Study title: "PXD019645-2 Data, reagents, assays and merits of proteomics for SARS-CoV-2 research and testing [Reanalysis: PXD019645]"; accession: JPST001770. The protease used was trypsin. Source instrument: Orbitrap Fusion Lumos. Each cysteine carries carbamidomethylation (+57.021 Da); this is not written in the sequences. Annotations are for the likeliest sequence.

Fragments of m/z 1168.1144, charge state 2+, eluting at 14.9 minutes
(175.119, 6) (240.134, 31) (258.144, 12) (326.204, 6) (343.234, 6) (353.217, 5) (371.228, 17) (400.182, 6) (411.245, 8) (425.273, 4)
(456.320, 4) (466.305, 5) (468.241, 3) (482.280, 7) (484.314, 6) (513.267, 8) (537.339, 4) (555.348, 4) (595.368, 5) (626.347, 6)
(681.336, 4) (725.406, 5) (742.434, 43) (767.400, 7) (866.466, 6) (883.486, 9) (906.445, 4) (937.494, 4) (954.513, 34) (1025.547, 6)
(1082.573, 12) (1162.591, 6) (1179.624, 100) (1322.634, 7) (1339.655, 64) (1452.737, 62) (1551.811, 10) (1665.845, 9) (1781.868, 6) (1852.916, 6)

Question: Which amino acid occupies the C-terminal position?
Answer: R (arginine).

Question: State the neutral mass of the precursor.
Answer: That works out to 2334.214 Da: (m/z − 1.00728) × 2.

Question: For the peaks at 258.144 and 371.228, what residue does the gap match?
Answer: The match is leucine or isoleucine (L/I): gap 113.084, residue mass 113.084.

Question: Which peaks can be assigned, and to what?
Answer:
m/z 1179.624: y11+
m/z 1339.655: y12+
m/z 1452.737: y13+
m/z 742.434: y6+
m/z 954.513: y8+
m/z 240.134: b3-H2O+
m/z 371.228: b4+
m/z 258.144: b3+
m/z 1082.573: y10+
m/z 1551.811: y14+
m/z 1665.845: y15+
m/z 883.486: b9+
m/z 411.245: y3+
m/z 1322.634: y12-NH3+
m/z 482.280: y4+
m/z 1025.547: y9+
m/z 866.466: b9-NH3+
m/z 175.119: y1+
m/z 343.234: a4+
m/z 484.314: b5+
m/z 400.182: ADNV internal
m/z 1162.591: y11-NH3+
m/z 466.305: b5-H2O+
m/z 353.217: b4-H2O+
m/z 725.406: y6-NH3+
m/z 595.368: y5+
m/z 937.494: y8-NH3+
m/z 537.339: b6-H2O+
m/z 456.320: a5+
m/z 555.348: b6+
m/z 681.336: PDFLAH internal

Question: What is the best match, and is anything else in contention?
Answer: GTVLLADNVICPGAPDFLAHVR
P(correct): 99%
Runners-up: nothing close

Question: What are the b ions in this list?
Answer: b3, b4, b5, b6 and b9.

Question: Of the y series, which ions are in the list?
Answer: y1, y3, y4, y5, y6, y8, y9, y10, y11, y12, y13, y14 and y15.

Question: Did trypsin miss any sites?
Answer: No, none.

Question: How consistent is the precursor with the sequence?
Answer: Theoretical m/z = 1168.1150, thus error = -0.5 ppm.